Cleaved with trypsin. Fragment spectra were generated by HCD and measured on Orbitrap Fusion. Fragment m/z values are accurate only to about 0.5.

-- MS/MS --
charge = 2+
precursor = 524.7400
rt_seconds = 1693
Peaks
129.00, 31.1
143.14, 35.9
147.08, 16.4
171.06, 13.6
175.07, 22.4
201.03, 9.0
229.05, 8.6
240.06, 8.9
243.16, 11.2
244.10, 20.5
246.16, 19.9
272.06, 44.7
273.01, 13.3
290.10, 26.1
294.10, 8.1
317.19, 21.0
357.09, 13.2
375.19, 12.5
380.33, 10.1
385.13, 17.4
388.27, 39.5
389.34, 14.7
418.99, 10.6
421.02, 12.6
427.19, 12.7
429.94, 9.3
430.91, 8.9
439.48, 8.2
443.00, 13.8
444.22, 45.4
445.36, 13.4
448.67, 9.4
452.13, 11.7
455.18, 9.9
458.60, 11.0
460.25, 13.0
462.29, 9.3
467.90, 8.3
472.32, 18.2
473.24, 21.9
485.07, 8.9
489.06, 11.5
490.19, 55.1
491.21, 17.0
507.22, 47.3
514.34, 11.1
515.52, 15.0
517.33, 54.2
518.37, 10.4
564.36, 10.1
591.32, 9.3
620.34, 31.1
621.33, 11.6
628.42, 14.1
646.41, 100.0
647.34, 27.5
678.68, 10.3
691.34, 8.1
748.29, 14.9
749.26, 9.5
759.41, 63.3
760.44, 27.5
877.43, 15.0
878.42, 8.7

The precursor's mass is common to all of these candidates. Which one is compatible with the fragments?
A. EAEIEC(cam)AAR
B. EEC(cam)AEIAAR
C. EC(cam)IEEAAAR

C = EC(cam)IEEAAAR. b and y ions matched to peaks: 6 for A, 7 for B and 10 for C.

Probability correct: 99%
Fragment ions: y1 = 175.07 | y2 = 246.16 | y3 = 317.19 | y4 = 388.27 | y5 = 517.33 | y6 = 646.41 | y7 = 759.41 | y7++ = 380.33 | y8++ = 460.25 | b2 = 290.10 | b2-H2O = 272.06 | b3-H2O = 385.13 | a3 = 375.19 | y4 isotope = 389.34 | y5 isotope = 518.37 | y6 isotope = 647.34 | y7 isotope = 760.44